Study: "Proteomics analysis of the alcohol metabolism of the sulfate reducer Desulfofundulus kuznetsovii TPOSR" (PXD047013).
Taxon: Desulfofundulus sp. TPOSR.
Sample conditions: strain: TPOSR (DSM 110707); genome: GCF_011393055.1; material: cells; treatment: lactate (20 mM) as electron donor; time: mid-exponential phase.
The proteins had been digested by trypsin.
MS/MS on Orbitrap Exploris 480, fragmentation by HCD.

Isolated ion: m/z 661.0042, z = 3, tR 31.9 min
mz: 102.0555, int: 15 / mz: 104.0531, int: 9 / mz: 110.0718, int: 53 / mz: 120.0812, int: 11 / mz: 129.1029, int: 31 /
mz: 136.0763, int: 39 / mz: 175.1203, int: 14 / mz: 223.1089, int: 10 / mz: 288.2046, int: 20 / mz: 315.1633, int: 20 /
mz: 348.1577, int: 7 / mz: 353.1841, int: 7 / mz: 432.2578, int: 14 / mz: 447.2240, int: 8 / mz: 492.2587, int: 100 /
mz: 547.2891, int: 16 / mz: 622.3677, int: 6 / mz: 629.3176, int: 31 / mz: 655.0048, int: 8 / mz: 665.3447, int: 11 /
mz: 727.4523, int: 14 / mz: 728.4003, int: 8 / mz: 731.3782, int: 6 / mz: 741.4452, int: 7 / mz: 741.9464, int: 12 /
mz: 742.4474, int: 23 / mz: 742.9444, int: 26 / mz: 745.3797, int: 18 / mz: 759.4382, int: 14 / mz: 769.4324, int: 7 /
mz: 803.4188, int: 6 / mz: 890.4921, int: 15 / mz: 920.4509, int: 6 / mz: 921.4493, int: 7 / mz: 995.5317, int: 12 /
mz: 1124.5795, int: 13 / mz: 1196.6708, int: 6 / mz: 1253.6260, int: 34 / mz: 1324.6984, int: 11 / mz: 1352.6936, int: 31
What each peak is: 102.0555 (imm. E), 110.0718 (imm. H), 120.0812 (imm. F), 136.0763 (imm. Y), 175.1203 (y1), 315.1633 (y5^2+), 353.1841 (b4), 492.2587 (y4), 622.3677 (b6), 629.3176 (y5), 655.0048 (parent-18^3+), 741.4452 (a7), 745.3797 (b13^2+), 769.4324 (b7), 995.5317 (b9), 1124.5795 (b10), 1253.6260 (b11), 1324.6984 (a12), 1352.6936 (b12)
Best hit: (-17.03)-QGLAIRFPEEEVHPYGR, probability 99%
Modified residues: cyclisation to pyroglutamate on the N-terminus; Formula: C90H133N25O26; Source protein: DNA gyrase subunit A (gyrA, A0A1M6D0Y0); Location: 666-682; Observed mass: 1979.991 Da; Residues the ladder does not order: Q1-A4, I5-R6, P8-E9, P14-G16